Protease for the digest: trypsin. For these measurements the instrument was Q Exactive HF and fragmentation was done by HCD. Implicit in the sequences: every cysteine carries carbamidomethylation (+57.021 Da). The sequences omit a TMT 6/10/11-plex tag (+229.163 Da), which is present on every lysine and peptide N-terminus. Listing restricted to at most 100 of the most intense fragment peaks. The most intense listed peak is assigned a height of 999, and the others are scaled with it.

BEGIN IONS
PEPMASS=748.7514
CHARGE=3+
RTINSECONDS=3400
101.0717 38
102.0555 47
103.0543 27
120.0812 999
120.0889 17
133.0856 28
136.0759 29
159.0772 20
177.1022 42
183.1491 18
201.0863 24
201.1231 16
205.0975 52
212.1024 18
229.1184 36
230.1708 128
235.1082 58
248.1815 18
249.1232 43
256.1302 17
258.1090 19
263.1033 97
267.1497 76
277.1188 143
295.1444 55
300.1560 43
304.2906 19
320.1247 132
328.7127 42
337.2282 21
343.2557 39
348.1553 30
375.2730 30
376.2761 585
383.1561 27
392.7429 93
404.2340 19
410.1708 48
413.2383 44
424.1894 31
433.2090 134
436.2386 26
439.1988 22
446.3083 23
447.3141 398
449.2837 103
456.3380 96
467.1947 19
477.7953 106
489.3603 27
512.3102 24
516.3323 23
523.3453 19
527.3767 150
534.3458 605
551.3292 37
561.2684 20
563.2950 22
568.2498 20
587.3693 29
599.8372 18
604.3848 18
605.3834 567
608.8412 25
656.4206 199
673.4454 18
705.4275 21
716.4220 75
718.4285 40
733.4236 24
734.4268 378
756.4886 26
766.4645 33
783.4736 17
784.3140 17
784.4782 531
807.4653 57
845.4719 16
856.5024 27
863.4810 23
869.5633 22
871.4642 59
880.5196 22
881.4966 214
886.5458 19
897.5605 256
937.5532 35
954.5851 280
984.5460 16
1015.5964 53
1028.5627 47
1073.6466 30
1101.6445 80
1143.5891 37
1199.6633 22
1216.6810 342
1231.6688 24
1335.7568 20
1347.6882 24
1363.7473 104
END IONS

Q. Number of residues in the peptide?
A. 16 amino acid residues.

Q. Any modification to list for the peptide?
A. No, none to report.

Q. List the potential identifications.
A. LLAEQLGFDFFEASAK
Confidence in the match: 99%
Also possible: none

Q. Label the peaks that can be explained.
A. y1+ (376.2761), y2+ (447.3141), y3+ (534.3458), y4+ (605.3834), y5+ (734.4268), y6+ (881.4966), y7+ (1028.5627), y8+ (1143.5891), y10+ (1347.6882), b1+ (343.2557), b2+ (456.3380), b3+ (527.3767), b4+ (656.4206), b5+ (784.4782), b6+ (897.5605), b7+ (954.5851), b8+ (1101.6445), b9+ (1216.6810), b10+ (1363.7473), y3-H2O+ (516.3323), y4-H2O+ (587.3693), y5-H2O+ (716.4220), y6-H2O+ (863.4810), y8-H2O++ (563.2950), b5-H2O+ (766.4645), b7-NH3+ (937.5532), b9-NH3+ (1199.6633), a5+ (756.4886), a6+ (869.5633), a10+ (1335.7568), AS internal (159.0772), GF-CO internal (177.1022), AE internal (201.0863), GF internal (205.0975), FD-CO internal (235.1082), FE-CO internal (249.1232), EQ internal (258.1090), FD internal (263.1033), FF-CO internal (267.1497), FE internal (277.1188), FF internal (295.1444), GFD internal (320.1247), FEA internal (348.1553), FDF internal (410.1708), FFE internal (424.1894), LGFD internal (433.2090), GFDF internal (467.1947), imm. Q (101.0717), imm. E (102.0555), imm. F (120.0812), intact tag (230.1708)

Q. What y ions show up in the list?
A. y1, y2, y3, y4, y5, y6, y7, y8 and y10.

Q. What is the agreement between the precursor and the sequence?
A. Taking 748.7487 as the calculated m/z, the error equals +3.6 ppm.